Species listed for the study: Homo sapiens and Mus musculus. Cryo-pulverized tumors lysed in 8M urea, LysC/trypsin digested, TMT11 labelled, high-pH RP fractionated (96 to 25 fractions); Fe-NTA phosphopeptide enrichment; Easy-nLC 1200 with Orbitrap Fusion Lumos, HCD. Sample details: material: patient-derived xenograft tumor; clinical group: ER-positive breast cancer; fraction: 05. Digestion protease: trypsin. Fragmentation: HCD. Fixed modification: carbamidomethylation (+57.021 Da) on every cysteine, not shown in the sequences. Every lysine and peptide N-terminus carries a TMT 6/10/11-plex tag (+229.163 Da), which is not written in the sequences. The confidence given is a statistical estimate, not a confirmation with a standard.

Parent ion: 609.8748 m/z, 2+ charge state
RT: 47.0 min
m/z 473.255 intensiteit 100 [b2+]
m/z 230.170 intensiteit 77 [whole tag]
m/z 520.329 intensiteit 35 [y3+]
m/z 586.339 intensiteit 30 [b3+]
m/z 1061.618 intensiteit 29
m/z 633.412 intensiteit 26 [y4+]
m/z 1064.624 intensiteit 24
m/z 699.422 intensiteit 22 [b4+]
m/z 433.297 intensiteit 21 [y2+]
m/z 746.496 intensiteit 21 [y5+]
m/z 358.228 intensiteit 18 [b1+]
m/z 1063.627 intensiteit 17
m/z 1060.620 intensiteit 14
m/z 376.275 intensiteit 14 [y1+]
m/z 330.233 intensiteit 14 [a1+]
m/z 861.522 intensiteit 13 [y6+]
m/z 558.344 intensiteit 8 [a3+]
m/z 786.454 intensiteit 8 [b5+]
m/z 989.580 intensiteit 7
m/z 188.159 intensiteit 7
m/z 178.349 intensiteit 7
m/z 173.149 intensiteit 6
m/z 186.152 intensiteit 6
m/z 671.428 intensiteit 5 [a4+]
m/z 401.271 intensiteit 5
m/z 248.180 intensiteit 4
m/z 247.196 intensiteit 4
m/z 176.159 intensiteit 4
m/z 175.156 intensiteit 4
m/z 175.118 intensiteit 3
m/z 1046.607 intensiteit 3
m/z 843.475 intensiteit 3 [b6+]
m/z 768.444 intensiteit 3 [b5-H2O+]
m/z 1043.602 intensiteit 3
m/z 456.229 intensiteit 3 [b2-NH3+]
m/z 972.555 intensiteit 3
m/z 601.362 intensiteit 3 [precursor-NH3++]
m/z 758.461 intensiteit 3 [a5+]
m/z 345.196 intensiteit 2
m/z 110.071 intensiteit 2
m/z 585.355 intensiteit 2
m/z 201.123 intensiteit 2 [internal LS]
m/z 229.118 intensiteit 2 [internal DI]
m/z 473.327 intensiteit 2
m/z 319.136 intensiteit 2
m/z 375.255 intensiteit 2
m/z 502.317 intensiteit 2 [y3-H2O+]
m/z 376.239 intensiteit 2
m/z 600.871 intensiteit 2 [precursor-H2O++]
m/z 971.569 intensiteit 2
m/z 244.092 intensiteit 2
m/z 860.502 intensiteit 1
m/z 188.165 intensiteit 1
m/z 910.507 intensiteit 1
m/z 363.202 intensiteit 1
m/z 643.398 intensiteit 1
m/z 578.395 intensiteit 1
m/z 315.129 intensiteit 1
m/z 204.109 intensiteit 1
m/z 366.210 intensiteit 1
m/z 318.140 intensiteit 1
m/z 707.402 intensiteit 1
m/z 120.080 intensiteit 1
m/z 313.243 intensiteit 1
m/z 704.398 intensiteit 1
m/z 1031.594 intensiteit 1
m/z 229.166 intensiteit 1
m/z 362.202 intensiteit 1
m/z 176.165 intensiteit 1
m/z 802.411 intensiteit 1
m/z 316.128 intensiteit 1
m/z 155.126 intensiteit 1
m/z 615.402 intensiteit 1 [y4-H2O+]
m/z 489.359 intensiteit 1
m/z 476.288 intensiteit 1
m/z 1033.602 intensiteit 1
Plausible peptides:
  QDILSGK (confidence 0.80)
  QDLLSGK (confidence 0.15)
Leucine and isoleucine cannot be told apart here.